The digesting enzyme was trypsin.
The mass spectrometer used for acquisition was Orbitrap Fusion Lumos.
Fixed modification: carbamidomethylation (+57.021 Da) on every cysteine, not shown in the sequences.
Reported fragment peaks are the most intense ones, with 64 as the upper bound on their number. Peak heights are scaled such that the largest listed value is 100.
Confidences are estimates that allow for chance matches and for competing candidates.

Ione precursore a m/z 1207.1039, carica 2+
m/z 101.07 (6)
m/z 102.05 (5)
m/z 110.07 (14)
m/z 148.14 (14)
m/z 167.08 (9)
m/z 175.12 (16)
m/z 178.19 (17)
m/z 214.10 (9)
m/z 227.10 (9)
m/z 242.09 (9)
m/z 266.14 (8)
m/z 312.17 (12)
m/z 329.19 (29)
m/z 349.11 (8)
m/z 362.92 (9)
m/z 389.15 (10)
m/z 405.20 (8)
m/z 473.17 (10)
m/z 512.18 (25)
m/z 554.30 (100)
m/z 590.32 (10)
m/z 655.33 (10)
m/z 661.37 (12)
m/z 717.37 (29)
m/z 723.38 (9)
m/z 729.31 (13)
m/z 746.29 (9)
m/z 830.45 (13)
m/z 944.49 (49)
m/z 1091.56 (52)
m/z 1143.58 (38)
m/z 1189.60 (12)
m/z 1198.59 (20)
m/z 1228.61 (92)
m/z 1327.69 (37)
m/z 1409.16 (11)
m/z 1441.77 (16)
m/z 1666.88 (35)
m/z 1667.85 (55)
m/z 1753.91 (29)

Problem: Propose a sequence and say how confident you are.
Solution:
1) QMETGLSPEIVHFNLYPQPGR (confident)

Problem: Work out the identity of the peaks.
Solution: a1+ at 101.07, Imm-E at 102.05, Imm-H at 110.07, y1+ at 175.12, int(PE) at 227.10, b2-H2O+ at 242.09, y3-NH3+ at 312.17, y3+ at 329.19, b3+ at 389.15, b4-NH3+ at 473.17, y5+ at 554.30, y6+ at 717.37, int(PEIVHF) at 723.38, y7+ at 830.45, y8+ at 944.49, y9+ at 1091.56, precursor-NH3++ at 1198.59, y10+ at 1228.61, y11+ at 1327.69, y14+ at 1666.88, y15+ at 1753.91

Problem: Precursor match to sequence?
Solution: The calculated m/z equals 1207.1021; accordingly, the error equals +1.5 ppm.

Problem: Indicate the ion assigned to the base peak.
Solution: What appears at m/z 554.30 is y5+, namely the last 5 residues (PQPGR), charge 1+.

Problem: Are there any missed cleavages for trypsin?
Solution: No missed cleavages.